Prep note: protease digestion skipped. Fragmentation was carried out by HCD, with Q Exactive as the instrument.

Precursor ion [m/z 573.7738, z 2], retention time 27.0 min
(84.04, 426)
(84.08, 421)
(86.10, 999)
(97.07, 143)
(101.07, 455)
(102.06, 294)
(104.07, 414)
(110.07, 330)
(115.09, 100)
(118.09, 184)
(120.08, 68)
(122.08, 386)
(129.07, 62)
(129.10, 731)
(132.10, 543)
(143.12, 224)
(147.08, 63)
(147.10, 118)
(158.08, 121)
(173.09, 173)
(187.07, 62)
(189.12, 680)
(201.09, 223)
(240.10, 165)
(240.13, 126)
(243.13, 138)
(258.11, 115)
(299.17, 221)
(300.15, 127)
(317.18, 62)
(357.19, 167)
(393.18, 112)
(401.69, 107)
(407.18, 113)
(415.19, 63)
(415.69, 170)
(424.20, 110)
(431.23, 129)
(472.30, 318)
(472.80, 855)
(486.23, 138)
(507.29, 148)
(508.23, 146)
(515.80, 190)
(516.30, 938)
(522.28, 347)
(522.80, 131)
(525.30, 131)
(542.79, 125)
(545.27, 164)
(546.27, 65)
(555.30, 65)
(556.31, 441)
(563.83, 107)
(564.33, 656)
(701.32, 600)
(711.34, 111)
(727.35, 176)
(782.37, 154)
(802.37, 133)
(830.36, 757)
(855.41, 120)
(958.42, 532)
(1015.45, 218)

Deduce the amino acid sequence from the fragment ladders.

The precursor is at m/z 573.7738, its charge is 2+, and its neutral mass is 1145.533 Da.

From the C-terminus, the y series, with water plus one proton (19.018) as its origin:
y1 132.10: +113.08 = L/I
y2 189.12: +57.02 = G
y3 317.18: +128.06 = Q
How far from the last y ion to MH+? 829.36 = a gap of unknown composition

The b series is read from the N-terminus and starts from a proton (1.007):
b2 201.09: +200.08 = a gap that could be A + E
b3 357.19: +156.10 = R
b4 486.23: +129.04 = E
b6 701.32: +215.09 = a gap that could be N + T, or Q + S
b7 830.36: +129.04 = E
b8 958.42: +128.06 = Q
b9 1015.45: +57.03 = G
Interval from the last b ion to the full peptide (MH+ less H2O): 113.08 = L/I

So far the sequence reads [gap 200.08]RE[gap 215.09]EQGL, with masses in place of the unread parts. Mass does not tell L from I, so L stands for either.

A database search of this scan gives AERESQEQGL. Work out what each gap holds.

- AE: calculated 200.080, observed 200.08
- SQ: calculated 215.091, observed 215.09
The peptide's calculated mass is 1145.531 Da.

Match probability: 99%
Assignments:
- immonium E-18, 84.04
- immonium L/I, 86.10
- immonium Q, 101.07
- immonium E, 102.06
- y1, 132.10
- a2, 173.09
- y2, 189.12
- b2, 201.09
- y3-18, 299.17
- y3-17, 300.15
- y3, 317.18
- b3, 357.19
- b7-17^2+, 407.18
- b7^2+, 415.69
- b4, 486.23
- b9^2+, 508.23
- b6, 701.32
- a7, 802.37
- b7, 830.36
- b8, 958.42
- b9, 1015.45